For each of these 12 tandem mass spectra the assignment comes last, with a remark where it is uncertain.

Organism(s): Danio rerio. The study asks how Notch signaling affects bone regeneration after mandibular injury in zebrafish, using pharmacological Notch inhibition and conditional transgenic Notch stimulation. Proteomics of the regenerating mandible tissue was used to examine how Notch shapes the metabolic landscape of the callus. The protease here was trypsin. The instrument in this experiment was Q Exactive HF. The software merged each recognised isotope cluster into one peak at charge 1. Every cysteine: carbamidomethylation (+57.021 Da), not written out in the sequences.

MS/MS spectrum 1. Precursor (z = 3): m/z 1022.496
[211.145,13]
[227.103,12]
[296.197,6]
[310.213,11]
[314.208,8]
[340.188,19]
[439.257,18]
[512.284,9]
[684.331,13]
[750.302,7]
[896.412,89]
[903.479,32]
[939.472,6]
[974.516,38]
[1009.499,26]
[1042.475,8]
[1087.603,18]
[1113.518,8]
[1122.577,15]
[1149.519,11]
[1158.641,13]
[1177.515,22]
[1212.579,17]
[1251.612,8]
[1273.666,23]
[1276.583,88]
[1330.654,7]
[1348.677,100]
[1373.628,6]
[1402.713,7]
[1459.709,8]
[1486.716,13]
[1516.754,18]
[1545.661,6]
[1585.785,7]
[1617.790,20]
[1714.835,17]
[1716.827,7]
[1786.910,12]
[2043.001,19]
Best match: unidentified

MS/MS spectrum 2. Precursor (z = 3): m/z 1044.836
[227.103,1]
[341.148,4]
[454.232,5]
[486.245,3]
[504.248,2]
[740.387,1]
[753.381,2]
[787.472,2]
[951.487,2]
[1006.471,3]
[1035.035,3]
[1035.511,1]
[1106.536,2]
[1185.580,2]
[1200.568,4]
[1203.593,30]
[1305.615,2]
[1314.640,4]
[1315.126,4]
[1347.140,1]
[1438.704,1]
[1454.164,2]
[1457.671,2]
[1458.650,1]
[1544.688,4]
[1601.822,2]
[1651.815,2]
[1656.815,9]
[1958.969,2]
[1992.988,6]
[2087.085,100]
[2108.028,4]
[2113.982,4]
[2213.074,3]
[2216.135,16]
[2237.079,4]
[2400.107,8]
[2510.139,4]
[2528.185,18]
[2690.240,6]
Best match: LLNTYQYEDNQVGDEDAFSREPFILR
Certainty: strong, 90%
Modified residues: none
Calculated mass: 3131.4836 Da
Taxon: Danio rerio
Stretches of unproven order: L1-Y5, N10-V12, G13-D14, E15-R26
What each peak is: 740.387 y12^2, 1651.815 y14, 1992.988 y17, 2108.028 y18, 2237.079 y19, 2400.107 y20, 1200.568 y20^2, 2528.185 y21

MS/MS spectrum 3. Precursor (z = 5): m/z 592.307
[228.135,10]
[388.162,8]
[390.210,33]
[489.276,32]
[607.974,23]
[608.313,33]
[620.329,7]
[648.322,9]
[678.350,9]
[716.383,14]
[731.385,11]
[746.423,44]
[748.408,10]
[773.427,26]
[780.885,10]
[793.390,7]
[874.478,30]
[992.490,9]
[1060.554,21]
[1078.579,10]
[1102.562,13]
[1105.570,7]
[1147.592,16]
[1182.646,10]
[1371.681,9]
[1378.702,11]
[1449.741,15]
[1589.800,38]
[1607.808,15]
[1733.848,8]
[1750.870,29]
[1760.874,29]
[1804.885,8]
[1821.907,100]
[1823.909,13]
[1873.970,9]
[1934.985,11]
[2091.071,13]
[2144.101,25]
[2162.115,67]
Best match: GRPEAHFALVHYAGTVDYNISNWLVK
Certainty: strong, 90%
Modified residues: none
Calculated mass: 2956.4984 Da
Stretches of unproven order: G1-H6, F7-V10, H11-Y12, G14-T15, V16-D17, Y18-I20, S21-K26
What each peak is: 746.423 y6, 648.322 b6, 1078.579 b10, 1378.702 b12, 1449.741 b13, 1607.808 b15, 1821.907 b17, 607.974 b17^3, 1589.800 b15-H2O, 1804.885 b17-NH3, 620.329 a6, 228.135 internal NI, 388.162 internal SNW, 608.313 b17^3 iso1

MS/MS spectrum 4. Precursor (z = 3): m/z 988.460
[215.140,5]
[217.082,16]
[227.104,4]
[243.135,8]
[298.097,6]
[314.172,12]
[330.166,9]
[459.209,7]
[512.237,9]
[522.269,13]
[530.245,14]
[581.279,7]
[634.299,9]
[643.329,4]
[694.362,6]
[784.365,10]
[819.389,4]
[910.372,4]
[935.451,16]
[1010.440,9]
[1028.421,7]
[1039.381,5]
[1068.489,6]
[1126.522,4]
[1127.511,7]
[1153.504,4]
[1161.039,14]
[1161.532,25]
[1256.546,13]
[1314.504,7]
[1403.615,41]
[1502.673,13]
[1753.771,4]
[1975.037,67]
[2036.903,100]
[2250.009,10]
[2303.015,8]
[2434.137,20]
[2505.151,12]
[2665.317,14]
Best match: SELEAIANVPADNHVFEVEDFDAFER
Certainty: very strong, 99%
Modified residues: none
Calculated mass: 2962.3621 Da
Taxon: Danio rerio
Stretches of unproven order: S1-E2, P10-D12, N13-H14, E19-D20, F21-D22, A23-R26
What each peak is: 522.269 y4, 784.365 y6, 1028.421 y8, 1127.511 y9, 1256.546 y10, 1403.615 y11, 1502.673 y12, 1753.771 y14, 2036.903 y17, 1068.489 y18^2, 2250.009 y19, 1161.039 y20^2, 2434.137 y21, 2505.151 y22, 217.082 b2, 330.166 b3, 459.209 b4, 530.245 b5, 643.329 b6, 2303.015 y20-H2O, 512.237 b5-H2O, 215.140 internal EL-CO, 243.135 internal EL, 314.172 internal LEA, 634.299 internal PADNHV, 1161.532 y20^2 iso1

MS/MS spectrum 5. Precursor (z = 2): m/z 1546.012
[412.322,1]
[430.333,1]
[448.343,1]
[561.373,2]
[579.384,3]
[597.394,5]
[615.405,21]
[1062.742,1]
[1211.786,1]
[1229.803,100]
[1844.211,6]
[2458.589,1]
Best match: unknown

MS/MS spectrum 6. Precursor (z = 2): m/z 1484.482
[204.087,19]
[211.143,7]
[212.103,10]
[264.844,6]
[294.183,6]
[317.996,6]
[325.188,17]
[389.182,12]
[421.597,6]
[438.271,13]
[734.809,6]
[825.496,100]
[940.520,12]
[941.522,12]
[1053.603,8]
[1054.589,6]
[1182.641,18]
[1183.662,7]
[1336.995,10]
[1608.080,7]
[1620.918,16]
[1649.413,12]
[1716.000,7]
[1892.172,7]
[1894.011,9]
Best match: no peptide assigned

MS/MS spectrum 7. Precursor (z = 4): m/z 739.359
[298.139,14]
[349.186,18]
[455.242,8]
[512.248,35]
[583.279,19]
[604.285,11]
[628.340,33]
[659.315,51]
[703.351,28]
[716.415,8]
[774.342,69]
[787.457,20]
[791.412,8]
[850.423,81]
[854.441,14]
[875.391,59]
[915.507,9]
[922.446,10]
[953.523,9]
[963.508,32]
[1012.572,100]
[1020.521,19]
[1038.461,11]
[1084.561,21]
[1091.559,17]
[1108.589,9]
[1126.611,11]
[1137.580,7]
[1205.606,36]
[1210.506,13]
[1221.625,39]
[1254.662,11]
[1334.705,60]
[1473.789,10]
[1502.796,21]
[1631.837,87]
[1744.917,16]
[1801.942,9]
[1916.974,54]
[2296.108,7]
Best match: AFVHQSLAVMHLPAEIGDYTDFYSSR
Certainty: very strong, 99%
Modified residues: none
Calculated mass: 2953.4069 Da
Taxon: Danio rerio
Stretches of unproven order: A1-H4, Q5-V9, P13-A14, S24-R26
What each peak is: 349.186 y3, 512.248 y4, 659.315 y5, 774.342 y6, 875.391 y7, 1038.461 y8, 1210.506 y10, 455.242 b4, 953.523 b9, 1084.561 b10, 1221.625 b11, 1334.705 b12, 1502.796 b14, 1631.837 b15, 1744.917 b16, 1801.942 b17, 1916.974 b18, 2296.108 b21, 298.139 internal PAE

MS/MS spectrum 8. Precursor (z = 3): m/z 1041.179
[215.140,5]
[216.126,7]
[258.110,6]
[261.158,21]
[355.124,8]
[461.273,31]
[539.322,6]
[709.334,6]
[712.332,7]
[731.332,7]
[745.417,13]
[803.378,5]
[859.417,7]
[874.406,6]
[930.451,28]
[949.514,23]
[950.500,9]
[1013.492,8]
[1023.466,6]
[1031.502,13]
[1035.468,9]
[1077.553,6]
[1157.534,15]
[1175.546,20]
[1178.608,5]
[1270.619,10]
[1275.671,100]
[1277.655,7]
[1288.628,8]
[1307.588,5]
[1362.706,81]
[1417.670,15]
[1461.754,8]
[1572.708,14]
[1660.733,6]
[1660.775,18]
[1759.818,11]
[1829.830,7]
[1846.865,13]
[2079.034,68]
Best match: TSLLHCFATGSLEQDVSPTQGFNAVSINK
Certainty: very strong, 99%
Modified residues: only the fixed ones
Calculated mass: 3120.5186 Da
Taxon: Danio rerio
Stretches of unproven order: T1-C6, G10-S11, Q14-D15, G21-F22, N23-V25, S26-I27, N28-K29
What each peak is: 261.158 y2, 461.273 y4, 745.417 y7, 949.514 y9, 1077.553 y10, 1178.608 y11, 1275.671 y12, 1362.706 y13, 1461.754 y14, 712.332 b6, 859.417 b7, 930.451 b8, 1031.502 b9, 1175.546 b11, 1288.628 b12, 1417.670 b13, 709.334 b13^2, 1660.775 b15, 1759.818 b16, 1846.865 b17, 1013.492 b9-H2O, 1157.534 b11-H2O, 1270.619 b12-H2O, 1829.830 b17-NH3, 258.110 internal EQ

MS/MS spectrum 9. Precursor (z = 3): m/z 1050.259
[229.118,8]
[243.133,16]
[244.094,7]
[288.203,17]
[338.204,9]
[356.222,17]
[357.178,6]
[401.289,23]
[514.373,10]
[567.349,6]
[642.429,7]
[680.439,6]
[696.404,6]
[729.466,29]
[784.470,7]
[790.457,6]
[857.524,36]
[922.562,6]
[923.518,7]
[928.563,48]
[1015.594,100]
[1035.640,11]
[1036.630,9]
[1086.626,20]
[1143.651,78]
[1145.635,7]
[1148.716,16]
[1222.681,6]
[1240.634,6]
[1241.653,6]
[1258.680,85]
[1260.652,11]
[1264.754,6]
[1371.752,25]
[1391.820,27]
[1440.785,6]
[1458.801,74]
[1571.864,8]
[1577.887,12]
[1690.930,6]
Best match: ELLLKPDLLLDQWLSLDGASAQSQILLR
Certainty: very strong, 99%
Modified residues: none
Calculated mass: 3147.7544 Da
Taxon: Danio rerio
Stretches of unproven order: E1-L2, L4-L8, D11-Q12, L27-R28
What each peak is: 288.203 y2, 401.289 y3, 514.373 y4, 642.429 y5, 729.466 y6, 857.524 y7, 928.563 y8, 1015.594 y9, 1086.626 y10, 1143.651 y11, 1258.680 y12, 1371.752 y13, 1458.801 y14, 1571.864 y15, 243.133 b2, 356.222 b3, 922.562 b8, 1035.640 b9, 1148.716 b10, 1391.820 b12, 696.404 b12^2, 1577.887 b13, 1241.653 y12-NH3, 1440.785 y14-H2O, 338.204 b3-H2O, 229.118 internal DL, 244.094 internal DQ, 357.178 internal LDQ

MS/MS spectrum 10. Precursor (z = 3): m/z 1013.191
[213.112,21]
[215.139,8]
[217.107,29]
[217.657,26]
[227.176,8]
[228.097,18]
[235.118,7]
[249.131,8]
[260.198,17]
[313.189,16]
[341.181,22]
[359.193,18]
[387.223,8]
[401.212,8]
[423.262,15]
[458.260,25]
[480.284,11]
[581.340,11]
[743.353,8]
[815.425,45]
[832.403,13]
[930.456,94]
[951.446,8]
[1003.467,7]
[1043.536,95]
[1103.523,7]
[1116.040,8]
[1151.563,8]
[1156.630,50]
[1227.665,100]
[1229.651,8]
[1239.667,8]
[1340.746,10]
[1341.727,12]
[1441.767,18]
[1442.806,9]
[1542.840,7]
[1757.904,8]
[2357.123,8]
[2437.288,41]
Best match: TALMHACAELAGKEVVSLLLENGADPSLK
Certainty: weak, 60%
Other candidates: something else [weak, 40%]
What each peak is: 260.198 y2, 401.212 y8^2, 930.456 y9, 1043.536 y10, 1156.630 y11, 832.403 b16-H2O^2

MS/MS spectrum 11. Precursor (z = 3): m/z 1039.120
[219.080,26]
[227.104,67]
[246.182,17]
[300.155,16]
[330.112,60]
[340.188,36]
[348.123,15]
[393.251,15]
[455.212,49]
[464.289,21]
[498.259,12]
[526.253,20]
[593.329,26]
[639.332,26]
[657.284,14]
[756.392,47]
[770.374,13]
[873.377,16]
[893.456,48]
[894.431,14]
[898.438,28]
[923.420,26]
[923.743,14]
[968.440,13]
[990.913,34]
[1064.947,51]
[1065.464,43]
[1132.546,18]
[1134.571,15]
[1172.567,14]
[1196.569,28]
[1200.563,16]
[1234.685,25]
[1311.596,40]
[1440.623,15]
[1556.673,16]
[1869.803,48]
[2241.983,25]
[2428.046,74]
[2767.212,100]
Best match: unassigned

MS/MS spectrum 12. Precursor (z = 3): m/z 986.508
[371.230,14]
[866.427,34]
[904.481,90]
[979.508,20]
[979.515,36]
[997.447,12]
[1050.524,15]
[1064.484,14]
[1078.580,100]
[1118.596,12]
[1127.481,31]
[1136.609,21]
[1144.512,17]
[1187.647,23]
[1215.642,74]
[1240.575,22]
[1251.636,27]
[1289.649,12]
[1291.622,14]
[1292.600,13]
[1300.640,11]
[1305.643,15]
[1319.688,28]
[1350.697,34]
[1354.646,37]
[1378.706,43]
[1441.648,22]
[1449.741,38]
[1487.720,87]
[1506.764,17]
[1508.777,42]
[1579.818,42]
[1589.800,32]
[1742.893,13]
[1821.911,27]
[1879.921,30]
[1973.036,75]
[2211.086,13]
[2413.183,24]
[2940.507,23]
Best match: GRPEAHFALVHYAGTVDYNISNWLVK
Certainty: strong, 90%
Modified residues: none
Calculated mass: 2956.4984 Da
Stretches of unproven order: G1-A8, Y18-N22, W23-K26
What each peak is: 1136.609 y9, 1251.636 y10, 1350.697 y11, 1508.777 y13, 1579.818 y14, 1742.893 y15, 1879.921 y16, 866.427 b8, 979.508 b9, 1078.580 b10, 1215.642 b11, 1378.706 b12, 1449.741 b13, 1506.764 b14, 1821.911 b17, 2413.183 b22, 1118.596 y9-H2O, 1589.800 b15-H2O, 1291.622 b23-NH3^2, 1187.647 a11